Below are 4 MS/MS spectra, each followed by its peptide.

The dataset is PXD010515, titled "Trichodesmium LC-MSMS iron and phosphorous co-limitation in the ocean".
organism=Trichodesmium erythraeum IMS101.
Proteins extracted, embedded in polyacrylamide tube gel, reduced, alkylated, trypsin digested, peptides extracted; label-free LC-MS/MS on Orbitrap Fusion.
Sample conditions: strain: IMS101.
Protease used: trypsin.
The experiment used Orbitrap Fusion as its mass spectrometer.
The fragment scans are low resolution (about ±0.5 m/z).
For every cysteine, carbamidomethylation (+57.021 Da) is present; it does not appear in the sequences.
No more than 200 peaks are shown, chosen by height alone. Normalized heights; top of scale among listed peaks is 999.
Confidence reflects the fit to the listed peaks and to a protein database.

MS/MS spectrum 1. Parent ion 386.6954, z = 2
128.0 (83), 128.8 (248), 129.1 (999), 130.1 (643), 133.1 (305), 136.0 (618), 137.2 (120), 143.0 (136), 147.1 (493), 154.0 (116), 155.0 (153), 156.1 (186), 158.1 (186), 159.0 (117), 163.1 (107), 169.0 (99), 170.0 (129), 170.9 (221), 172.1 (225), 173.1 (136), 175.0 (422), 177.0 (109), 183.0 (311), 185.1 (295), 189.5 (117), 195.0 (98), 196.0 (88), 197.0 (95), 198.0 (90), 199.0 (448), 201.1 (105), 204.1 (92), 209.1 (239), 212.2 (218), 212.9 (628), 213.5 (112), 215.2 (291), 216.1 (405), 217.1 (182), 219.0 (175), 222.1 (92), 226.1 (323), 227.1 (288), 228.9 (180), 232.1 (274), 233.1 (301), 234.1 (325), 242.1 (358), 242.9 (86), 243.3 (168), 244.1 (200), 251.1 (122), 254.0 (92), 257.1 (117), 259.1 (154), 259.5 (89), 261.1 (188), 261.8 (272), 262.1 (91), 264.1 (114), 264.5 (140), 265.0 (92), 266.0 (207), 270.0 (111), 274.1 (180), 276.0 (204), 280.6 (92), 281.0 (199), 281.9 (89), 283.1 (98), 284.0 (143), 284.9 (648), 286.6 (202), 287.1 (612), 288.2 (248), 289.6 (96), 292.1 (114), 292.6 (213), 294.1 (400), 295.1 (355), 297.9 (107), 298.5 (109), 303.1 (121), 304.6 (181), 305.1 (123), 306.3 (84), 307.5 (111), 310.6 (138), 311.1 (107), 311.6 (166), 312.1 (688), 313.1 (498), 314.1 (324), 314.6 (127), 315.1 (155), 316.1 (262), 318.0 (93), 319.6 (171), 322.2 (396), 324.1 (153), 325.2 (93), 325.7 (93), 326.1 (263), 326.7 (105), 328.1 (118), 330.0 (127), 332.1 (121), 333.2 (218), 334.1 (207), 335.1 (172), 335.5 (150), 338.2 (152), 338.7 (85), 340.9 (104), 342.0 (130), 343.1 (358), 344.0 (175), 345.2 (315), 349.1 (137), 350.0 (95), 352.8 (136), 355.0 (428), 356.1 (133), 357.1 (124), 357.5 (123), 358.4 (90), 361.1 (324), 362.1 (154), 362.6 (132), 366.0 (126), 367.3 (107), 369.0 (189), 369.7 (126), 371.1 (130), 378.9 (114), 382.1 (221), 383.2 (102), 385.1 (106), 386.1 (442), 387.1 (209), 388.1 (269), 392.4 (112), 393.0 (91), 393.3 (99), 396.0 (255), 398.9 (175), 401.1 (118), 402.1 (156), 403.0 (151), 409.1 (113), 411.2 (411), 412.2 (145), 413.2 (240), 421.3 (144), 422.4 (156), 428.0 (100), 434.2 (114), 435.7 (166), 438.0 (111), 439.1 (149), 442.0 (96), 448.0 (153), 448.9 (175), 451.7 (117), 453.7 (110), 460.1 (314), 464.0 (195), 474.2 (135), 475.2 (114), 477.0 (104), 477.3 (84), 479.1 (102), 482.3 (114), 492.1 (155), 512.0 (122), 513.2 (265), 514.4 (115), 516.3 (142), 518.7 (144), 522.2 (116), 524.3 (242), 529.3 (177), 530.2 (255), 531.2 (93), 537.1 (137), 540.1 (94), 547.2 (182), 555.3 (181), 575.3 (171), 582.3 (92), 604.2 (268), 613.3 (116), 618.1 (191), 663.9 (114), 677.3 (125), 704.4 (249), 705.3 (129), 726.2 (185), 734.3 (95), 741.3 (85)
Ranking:
* QPTDPSK (prob. 85%)
Ion assignments:
y1-H2O 129.1
y1 147.1
b2-NH3 209.1
b2 226.1
y2 234.1
y5 547.2

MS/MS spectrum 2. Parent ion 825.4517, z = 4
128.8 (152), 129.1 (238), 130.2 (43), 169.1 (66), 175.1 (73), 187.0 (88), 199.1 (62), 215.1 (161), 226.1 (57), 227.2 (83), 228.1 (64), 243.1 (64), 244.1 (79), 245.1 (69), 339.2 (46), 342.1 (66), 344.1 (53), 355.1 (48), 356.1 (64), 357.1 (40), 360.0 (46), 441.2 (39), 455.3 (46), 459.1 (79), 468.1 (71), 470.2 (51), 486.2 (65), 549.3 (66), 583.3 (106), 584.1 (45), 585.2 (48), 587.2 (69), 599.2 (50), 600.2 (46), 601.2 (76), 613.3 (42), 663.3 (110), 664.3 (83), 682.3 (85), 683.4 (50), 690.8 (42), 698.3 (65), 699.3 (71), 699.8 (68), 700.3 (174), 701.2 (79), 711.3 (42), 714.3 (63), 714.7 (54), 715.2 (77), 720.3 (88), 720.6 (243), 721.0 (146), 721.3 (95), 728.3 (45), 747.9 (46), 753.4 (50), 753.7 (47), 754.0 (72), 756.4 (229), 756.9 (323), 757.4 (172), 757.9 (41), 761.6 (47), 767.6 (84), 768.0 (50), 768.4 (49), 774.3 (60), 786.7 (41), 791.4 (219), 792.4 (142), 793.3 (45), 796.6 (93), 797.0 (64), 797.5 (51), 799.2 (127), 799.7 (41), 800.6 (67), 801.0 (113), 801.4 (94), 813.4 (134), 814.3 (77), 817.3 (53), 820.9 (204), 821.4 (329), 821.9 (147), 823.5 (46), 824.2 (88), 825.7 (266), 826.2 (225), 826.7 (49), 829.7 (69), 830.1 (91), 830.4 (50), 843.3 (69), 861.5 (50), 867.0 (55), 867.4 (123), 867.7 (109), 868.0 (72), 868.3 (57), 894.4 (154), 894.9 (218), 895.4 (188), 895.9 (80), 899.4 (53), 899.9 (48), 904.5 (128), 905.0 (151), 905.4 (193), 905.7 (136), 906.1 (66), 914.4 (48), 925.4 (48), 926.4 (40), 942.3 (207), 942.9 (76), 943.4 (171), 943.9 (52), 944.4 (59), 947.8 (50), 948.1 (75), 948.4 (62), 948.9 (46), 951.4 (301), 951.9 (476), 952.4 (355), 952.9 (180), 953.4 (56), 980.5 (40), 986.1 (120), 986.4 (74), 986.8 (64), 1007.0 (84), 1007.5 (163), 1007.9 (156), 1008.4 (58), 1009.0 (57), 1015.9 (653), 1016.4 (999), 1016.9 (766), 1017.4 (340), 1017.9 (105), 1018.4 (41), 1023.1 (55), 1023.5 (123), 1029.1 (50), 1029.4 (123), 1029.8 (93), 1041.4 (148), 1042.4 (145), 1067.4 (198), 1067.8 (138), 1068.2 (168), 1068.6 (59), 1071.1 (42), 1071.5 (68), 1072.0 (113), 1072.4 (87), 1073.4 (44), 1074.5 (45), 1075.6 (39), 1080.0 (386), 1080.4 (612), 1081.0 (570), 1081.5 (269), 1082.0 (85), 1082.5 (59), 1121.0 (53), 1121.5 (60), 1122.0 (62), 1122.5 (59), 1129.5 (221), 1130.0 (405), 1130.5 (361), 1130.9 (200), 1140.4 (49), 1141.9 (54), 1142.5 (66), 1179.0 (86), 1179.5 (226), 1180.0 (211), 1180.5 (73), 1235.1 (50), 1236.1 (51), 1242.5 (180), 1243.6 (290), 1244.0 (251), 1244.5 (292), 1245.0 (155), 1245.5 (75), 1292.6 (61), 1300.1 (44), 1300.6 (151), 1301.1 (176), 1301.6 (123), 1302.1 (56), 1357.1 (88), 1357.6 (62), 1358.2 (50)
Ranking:
* VDEDKLLEVVKENFELRPAGIIQNFNLR (prob. 99%)
Ion assignments:
y1 175.1
a2 187.0
b2 215.1
b3 344.1
b4 459.1
y4 549.3
b5 587.2
y5 663.3
b6-H2O 682.3
b6 700.3
b6+i 701.2
y18^3 720.6
b13^2 or y13^2 756.4
y6 791.4
y6+i 792.4
b7 813.4
b7+i 814.3
b14^2 830.1
y22^3 867.4
b15^2 or y15^2 894.4
y7 904.5
y16^2 951.9
y25^3 986.1
y17^2 1016.4
b9 1041.4
y9 1074.5
y18^2 1080.4
y19^2 1130.0
y20^2 1179.5
y11 1242.5
y21^2 1243.6
y22^2 1300.6
y23^2 1357.1

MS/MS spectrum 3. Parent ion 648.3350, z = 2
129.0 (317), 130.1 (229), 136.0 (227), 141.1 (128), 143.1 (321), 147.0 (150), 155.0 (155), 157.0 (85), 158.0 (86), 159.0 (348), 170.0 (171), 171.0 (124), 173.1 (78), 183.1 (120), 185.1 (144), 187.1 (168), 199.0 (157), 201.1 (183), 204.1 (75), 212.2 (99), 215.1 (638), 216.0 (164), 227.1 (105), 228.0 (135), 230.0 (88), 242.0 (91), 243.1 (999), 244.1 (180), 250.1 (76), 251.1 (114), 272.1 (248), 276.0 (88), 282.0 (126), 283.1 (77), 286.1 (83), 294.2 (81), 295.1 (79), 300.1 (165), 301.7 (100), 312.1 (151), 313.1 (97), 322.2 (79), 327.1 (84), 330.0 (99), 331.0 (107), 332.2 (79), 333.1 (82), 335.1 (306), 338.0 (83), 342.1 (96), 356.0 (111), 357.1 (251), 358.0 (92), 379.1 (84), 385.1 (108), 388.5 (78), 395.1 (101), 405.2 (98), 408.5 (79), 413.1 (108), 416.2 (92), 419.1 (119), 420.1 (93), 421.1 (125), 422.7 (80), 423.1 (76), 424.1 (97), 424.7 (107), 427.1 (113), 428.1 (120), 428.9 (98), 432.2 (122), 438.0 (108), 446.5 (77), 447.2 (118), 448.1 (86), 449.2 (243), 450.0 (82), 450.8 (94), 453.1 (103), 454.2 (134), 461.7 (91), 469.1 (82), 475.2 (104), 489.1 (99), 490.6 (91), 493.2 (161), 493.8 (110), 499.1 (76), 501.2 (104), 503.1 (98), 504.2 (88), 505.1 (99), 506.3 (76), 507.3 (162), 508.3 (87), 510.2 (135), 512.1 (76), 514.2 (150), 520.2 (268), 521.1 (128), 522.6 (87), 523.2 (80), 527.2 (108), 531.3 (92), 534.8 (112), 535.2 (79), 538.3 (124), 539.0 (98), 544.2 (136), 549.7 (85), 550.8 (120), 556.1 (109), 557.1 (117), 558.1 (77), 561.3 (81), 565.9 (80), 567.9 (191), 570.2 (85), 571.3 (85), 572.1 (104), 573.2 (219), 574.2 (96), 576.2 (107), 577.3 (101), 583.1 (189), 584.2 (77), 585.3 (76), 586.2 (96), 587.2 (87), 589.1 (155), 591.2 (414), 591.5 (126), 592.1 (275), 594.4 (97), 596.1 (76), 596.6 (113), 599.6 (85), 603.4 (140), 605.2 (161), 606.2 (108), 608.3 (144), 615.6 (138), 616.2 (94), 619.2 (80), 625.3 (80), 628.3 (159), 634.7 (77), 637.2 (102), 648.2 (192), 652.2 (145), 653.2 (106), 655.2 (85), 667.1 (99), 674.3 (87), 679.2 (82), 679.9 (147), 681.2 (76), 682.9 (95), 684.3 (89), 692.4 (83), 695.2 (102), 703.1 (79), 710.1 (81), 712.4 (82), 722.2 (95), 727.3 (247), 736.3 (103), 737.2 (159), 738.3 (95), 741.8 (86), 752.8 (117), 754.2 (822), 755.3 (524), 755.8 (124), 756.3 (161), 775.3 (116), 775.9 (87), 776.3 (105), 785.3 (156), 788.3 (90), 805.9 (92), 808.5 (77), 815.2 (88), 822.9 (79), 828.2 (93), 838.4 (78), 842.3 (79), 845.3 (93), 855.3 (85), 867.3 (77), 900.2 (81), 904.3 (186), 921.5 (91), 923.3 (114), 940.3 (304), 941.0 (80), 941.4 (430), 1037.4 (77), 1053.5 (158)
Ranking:
* IEIWYAANSTK (prob. 99%)
Ion assignments:
y1-H2O 129.0
imm Y 136.0
y1 147.0
imm W 159.0
a2 215.1
b2 243.1
y3 335.1
b3 356.0
y4 449.2
y4+i 450.0
a4 514.2
y5 520.2
y6 591.2
y7 754.2
y7+i 755.3
y8 940.3
y9 1053.5

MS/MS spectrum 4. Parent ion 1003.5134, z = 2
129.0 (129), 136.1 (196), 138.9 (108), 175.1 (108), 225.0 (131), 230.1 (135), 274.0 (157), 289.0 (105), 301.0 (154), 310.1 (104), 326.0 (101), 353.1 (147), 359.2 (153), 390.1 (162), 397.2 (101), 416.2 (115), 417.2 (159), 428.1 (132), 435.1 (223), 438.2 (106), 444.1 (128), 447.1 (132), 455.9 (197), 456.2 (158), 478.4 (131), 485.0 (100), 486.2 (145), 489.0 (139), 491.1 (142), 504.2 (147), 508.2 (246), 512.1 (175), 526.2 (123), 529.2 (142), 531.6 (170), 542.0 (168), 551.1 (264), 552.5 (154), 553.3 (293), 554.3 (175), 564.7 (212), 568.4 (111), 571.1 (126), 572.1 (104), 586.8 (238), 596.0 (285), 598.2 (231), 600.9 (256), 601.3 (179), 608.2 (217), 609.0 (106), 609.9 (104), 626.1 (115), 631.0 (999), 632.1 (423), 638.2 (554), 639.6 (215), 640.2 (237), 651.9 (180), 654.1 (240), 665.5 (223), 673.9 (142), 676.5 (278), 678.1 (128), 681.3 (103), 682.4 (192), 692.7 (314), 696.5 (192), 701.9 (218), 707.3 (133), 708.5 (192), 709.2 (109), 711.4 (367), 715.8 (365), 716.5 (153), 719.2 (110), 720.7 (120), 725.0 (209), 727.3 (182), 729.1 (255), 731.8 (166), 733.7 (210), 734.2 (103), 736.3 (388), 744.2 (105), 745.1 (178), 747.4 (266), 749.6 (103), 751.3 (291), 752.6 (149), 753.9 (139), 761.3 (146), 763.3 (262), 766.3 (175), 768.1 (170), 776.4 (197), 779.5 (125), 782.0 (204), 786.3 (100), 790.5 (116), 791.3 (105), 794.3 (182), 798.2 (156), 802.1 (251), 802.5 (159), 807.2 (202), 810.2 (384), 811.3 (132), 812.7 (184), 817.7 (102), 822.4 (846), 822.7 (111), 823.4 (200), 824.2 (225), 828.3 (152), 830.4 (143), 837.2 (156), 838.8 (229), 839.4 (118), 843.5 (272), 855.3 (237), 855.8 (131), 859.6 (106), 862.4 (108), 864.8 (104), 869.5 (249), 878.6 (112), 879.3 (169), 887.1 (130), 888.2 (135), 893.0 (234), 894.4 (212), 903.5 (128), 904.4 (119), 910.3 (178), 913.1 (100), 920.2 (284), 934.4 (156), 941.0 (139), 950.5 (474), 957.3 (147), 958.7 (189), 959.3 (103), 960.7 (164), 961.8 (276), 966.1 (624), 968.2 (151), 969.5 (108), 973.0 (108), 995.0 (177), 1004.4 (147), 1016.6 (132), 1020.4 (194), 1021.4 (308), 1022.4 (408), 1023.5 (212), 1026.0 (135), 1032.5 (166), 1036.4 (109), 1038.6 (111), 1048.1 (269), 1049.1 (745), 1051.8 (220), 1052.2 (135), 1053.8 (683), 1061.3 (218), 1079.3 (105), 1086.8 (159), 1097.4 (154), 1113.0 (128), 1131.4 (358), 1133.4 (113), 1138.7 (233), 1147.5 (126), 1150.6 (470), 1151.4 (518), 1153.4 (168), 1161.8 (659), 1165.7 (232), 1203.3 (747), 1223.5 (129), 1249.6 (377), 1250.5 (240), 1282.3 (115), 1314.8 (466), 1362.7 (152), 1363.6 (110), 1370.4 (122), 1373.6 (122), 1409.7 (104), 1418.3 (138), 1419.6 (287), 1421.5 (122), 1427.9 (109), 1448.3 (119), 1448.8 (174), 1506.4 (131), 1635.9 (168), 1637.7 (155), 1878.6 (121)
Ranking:
* QLEDTGLVEAQAGSGIYVR (prob. 90%)
Ion assignments:
imm Y 136.1
y1 175.1
b2-NH3 225.0
b3-H2O 353.1
b4 486.2
b6-H2O 626.1
y7 751.3
y8 822.4
b8-NH3 839.4
y9 950.5
y10 1021.4
y11 1150.6
y12 1249.6
y12+i 1250.5
y13 1362.7
y13+i 1363.6
y14 1419.6